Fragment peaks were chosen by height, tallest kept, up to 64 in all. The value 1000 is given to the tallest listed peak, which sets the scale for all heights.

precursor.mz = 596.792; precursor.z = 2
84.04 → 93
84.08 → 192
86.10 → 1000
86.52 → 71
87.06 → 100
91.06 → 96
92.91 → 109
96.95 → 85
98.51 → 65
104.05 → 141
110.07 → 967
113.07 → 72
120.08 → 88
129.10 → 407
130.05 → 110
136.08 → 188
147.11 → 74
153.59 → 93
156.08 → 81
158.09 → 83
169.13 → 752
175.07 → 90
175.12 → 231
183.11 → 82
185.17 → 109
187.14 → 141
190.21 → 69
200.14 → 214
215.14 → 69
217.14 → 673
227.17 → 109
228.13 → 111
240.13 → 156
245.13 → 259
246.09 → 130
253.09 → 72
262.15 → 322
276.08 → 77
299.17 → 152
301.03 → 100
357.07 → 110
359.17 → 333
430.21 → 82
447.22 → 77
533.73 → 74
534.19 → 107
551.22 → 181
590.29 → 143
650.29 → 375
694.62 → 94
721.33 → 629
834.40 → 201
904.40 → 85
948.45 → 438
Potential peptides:
* LMNLAVC[+57.0215]ESR [99%]
Molecular formula: C48H85N15O16S2 | Calculated mass: 1191.5740 Da | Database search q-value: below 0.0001 | Species: Nitrospira moscoviensis | Neutral mass: 1191.569 Da
Peaks accounted for: {"84.04": "imm(E-H2O)", "86.10": "imm(L/I)", "87.06": "imm(N)", "104.05": "imm(M)", "158.09": "y1-NH3", "175.12": "y1", "200.14": "internal NL-CO", "217.14": "a2", "228.13": "internal NL", "245.13": "b2", "246.09": "internal MN", "262.15": "y2", "299.17": "internal NLA", "359.17": "b3", "430.21": "internal MNLA", "534.19": "y4-NH3", "551.22": "y4", "650.29": "y5", "721.33": "y6", "834.40": "y7", "948.45": "y8"}

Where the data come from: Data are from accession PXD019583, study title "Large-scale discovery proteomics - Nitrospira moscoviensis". Species of origin: Nitrospira moscoviensis. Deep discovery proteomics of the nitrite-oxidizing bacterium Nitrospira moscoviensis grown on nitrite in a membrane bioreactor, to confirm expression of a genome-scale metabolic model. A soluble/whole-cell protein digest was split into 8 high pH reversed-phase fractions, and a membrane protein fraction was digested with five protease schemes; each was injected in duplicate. Recorded for this sample: run type: fraction series; strain: M-1; genome: NZ_CP011801.1; material: cells; medium: NOB mineral salts medium with nitrite; setting: membrane bioreactor, steady state; extract: soluble protein fraction, high pH reversed-phase fractionated; fraction: high pH fraction 8. enzyme=trypsin. Source instrument: Q Exactive.